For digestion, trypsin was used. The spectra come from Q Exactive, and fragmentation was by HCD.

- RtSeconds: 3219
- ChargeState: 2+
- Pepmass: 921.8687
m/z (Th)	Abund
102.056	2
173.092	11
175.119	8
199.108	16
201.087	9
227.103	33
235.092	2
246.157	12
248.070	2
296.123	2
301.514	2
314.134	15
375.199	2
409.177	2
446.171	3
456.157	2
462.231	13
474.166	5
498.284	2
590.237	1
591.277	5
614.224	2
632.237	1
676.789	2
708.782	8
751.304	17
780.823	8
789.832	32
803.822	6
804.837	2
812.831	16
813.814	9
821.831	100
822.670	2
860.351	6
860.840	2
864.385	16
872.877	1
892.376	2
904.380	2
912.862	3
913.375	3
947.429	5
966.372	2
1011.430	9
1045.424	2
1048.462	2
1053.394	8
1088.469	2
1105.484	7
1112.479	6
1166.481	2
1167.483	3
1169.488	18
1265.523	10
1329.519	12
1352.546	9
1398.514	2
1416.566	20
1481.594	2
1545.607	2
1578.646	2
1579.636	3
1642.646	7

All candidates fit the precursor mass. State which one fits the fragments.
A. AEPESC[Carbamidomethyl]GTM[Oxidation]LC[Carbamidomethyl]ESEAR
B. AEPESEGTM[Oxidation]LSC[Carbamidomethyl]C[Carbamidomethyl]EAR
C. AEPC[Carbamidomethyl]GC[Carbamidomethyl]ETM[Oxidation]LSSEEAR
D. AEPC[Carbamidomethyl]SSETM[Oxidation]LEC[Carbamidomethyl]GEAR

A, i.e. AEPESC[Carbamidomethyl]GTM[Oxidation]LC[Carbamidomethyl]ESEAR. Matches among the b and y ions: 17 for A, 10 for B, 8 for C and 8 for D.

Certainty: 0.99
Peak labels: 102.056 [immonium E] | 173.092 [a2] | 175.119 [y1] | 199.108 [internal EP-28] | 201.087 [b2] | 227.103 [internal EP] | 246.157 [y2] | 248.070 [internal SC[Carbamidomethyl]] | 296.123 [internal PES-18] | 314.134 [internal PES] | 375.199 [y3] | 409.177 [b4-18] | 462.231 [y4] | 474.166 [internal PESC[Carbamidomethyl]] | 591.277 [y5] | 632.237 [internal PESC[Carbamidomethyl]GT] | 708.782 [y12^2] | 751.304 [y6] | 789.832 [y14-64^2] | 812.831 [y14-18^2] | 821.831 [y14^2] | 864.385 [y7] | 912.862 [precursor-18^2] | 947.429 [y8-64] | 1011.430 [y8] | 1112.479 [y9] | 1169.488 [y10] | 1265.523 [y11-64] | 1329.519 [y11] | 1416.566 [y12] | 1481.594 [y13-64] | 1545.607 [y13] | 1578.646 [y14-64] | 1579.636 [y14-64+i] | 1642.646 [y14]